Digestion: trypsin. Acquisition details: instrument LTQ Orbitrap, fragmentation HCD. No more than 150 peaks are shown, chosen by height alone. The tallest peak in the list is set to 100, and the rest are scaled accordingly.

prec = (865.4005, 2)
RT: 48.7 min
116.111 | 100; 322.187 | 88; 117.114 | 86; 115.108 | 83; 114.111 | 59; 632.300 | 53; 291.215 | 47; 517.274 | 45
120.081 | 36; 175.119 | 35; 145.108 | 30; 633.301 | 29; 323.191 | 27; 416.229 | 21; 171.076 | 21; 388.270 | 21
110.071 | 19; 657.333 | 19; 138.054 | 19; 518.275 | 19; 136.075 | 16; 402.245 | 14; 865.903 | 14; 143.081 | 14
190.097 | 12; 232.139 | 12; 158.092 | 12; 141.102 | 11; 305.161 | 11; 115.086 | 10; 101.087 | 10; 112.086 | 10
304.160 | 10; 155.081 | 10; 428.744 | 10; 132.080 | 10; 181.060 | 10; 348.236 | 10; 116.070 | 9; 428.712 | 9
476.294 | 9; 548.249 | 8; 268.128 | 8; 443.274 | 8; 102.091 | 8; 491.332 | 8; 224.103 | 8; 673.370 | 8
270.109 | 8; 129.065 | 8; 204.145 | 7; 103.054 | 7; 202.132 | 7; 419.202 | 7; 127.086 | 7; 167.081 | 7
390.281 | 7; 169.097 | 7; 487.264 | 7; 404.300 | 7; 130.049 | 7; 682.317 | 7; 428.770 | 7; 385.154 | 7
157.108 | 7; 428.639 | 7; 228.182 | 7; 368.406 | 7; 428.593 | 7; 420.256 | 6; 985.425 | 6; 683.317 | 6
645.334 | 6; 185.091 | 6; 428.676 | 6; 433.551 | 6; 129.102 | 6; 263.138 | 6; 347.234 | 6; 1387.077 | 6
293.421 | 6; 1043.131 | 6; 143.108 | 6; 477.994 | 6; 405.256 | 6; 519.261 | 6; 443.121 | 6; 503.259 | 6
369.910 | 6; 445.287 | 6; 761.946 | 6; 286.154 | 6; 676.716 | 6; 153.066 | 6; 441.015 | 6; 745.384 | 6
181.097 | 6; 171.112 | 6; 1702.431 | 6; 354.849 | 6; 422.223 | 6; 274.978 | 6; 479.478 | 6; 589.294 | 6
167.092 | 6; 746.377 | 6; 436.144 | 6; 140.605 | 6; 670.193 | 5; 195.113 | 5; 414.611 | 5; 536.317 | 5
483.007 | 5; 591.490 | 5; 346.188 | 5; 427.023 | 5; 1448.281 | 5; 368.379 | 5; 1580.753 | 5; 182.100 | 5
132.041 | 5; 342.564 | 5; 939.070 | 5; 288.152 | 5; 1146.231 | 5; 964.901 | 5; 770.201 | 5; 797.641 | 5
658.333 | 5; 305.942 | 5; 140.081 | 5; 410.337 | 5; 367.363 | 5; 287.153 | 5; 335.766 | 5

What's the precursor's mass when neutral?
By the relation M = (m/z − 1.00728) × 2, M is 1728.786 Da.

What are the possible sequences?
[iTRAQ4plex]-SLGDDISSETSGDFR
P(correct): 99%

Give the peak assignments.
| m/z | ion |
|---|---|
| 175.119 | y1 |
| 322.187 | y2 |
| 682.317 | y6 |
| 985.425 | y9 |
| 232.139 | b1 |
| 402.245 | b3 |
| 517.274 | b4 |
| 632.300 | b5 |
| 745.384 | b6 |
| 157.108 | y1-H2O |
| 158.092 | y1-NH3 |
| 305.161 | y2-NH3 |
| 419.202 | y3-H2O |
| 204.145 | a1 |
| 112.086 | immonium R-NH3 |
| 120.081 | immonium F |
| 145.108 | tag ion |
| 114.111 | reporter ion |
| 115.108 | reporter ion |
| 116.111 | reporter ion |
| 117.114 | reporter ion |
| 323.191 | y2 13C |
| 518.275 | b4 13C |
| 633.301 | b5 13C |

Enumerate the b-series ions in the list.
b1, b3, b4, b5 and b6.